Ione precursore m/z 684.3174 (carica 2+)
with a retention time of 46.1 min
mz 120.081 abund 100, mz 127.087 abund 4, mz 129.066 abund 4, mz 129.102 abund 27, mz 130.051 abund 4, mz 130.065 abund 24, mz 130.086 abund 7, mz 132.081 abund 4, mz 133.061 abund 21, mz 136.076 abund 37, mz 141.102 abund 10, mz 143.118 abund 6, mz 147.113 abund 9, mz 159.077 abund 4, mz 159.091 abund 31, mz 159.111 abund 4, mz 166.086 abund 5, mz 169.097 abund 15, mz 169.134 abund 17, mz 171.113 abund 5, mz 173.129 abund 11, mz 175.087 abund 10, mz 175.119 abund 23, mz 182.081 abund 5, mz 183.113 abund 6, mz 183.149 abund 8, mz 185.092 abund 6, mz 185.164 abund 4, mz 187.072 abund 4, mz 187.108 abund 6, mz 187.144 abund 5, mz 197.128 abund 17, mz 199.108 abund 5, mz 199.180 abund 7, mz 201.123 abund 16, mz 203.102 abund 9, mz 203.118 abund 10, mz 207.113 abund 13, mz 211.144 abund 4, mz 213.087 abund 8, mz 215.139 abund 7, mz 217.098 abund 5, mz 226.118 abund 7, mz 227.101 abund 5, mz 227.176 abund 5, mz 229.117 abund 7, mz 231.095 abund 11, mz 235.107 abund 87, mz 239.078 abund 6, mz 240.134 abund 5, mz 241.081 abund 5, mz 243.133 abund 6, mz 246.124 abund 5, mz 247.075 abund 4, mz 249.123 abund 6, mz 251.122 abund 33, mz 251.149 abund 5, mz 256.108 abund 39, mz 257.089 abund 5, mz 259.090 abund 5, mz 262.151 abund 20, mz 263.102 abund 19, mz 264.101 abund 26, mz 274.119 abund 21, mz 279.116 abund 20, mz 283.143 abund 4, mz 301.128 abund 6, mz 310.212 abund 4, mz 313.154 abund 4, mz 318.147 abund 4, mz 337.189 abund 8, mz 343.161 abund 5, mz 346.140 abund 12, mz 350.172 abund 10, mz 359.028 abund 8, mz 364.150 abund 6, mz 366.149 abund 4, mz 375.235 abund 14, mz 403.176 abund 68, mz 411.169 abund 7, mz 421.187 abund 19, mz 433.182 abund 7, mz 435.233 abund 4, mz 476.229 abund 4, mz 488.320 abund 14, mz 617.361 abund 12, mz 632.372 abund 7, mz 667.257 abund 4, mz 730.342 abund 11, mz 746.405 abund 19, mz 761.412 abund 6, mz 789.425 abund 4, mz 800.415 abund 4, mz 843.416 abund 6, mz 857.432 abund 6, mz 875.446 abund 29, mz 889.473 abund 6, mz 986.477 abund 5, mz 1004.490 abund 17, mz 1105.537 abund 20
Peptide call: DFTEEEELLSR
Confidence: 0.99
Modified residues: none
Theoretical neutral mass: 1366.6252 Da
Precursor mass error: -3.6 ppm
Explained intensity: 33%
Cleavages seen: 9 of 10
Measured neutral mass: 1366.620 Da
Cleavage: one end was not made by the enzyme
Matched peaks: 120.08 -> Imm-F, 175.12 -> y1, 235.11 -> a2, 262.15 -> y2, 263.10 -> b2, 346.14 -> b3-18, 364.15 -> b3, 375.24 -> y3, 488.32 -> y4, 617.36 -> y5, 746.41 -> y6, 857.43 -> y7-18, 875.45 -> y7, 986.48 -> y8-18, 1004.49 -> y8, 1105.54 -> y9

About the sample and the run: The biological source of the sample is Mus musculus. Sample conditions: material: kidney mitochondrial membranes; genotype: wild type; health: healthy; time: age 4-5 weeks. Proteins were subjected to digestion with trypsin. Acquired on Q Exactive HF with HCD.